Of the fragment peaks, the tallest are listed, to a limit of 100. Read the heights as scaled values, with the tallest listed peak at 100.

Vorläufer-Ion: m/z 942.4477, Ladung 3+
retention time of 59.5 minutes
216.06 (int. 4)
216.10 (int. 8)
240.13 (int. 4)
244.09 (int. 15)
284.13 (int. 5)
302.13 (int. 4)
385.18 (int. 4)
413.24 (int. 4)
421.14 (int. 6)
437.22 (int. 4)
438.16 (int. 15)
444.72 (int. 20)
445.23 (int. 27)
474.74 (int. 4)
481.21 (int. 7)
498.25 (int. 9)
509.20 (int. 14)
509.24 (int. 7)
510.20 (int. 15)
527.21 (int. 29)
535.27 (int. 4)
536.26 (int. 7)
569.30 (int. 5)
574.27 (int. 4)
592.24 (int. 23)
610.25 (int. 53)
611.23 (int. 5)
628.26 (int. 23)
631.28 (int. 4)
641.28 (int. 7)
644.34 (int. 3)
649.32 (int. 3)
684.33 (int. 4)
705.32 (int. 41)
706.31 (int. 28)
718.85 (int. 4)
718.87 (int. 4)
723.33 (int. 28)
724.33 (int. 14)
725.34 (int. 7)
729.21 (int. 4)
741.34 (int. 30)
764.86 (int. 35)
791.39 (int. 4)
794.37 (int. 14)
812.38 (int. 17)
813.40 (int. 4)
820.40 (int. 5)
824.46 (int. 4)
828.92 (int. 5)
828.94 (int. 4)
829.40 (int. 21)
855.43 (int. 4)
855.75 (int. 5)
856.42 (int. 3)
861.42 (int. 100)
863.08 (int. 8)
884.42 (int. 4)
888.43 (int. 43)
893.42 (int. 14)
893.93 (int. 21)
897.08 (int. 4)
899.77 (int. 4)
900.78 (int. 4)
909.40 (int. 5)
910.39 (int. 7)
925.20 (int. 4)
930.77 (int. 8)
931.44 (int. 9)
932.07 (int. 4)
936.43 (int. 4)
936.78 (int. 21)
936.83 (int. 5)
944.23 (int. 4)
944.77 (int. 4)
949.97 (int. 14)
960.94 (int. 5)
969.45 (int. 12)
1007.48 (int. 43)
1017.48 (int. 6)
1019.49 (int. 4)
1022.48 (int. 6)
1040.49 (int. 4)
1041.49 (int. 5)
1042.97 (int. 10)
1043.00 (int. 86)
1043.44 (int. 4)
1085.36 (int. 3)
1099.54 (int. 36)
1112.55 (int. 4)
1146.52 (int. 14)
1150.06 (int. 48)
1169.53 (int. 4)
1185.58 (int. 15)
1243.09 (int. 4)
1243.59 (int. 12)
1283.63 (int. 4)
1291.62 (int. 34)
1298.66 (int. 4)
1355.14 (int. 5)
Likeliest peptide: ENPDATIADLEKPGIDEEPQQC(cam)SLR
Match probability: 99%
Modified residues: carbamidomethylation on C22; Elemental formula: C117H189N33O46S; Monoisotopic mass: 2824.3185 Da; Error: +1.0 ppm; Matched intensity: 71%; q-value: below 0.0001; Neutral mass: 2824.321 Da; Residues the ladder does not order: E1-N2, P13-I15, C22-R25
Assignments: 535.27 -> y4, 791.39 -> y6, 888.43 -> y7, 444.72 -> y7^2, 1017.48 -> y8, 509.24 -> y8^2, 1146.52 -> y9, 631.28 -> y10^2, 764.86 -> y13^2, 893.42 -> y15^2, 949.97 -> y16^2, 1007.48 -> y17^2, 1043.00 -> y18^2, 1099.54 -> y19^2, 1150.06 -> y20^2, 1185.58 -> y21^2, 1243.09 -> y22^2, 1291.62 -> y23^2, 861.42 -> y23^3, 244.09 -> b2, 527.21 -> b5, 628.26 -> b6, 741.34 -> b7, 812.38 -> b8, 1040.49 -> b10, 1169.53 -> b11, 649.32 -> b12^2, 969.45 -> b18^2, 820.40 -> y14-17^2, 884.42 -> y15-18^2, 438.16 -> b4-18, 509.20 -> b5-18, 610.25 -> b6-18, 611.23 -> b6-17, 723.33 -> b7-18, 794.37 -> b8-18, 909.40 -> b9-18, 1022.48 -> b10-18, 960.94 -> b18-17^2, 216.10 -> a2, 936.78 -> prec-17^3, 284.13 -> int. PDA, 413.24 -> int. IADL, 498.25 -> int. PDATI, 569.30 -> int. PDATIA, 641.28 -> int. PGIDEE, 893.93 -> y15^2+i, 1041.49 -> b10+i, 1243.59 -> y22^2+i

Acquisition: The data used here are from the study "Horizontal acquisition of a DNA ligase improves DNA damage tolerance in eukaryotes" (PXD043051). Derived from Adineta vaga. Conditions of this sample: material: whole animal soluble protein extract. Enzymatic digestion was performed using trypsin. Which instrument? timsTOF Pro.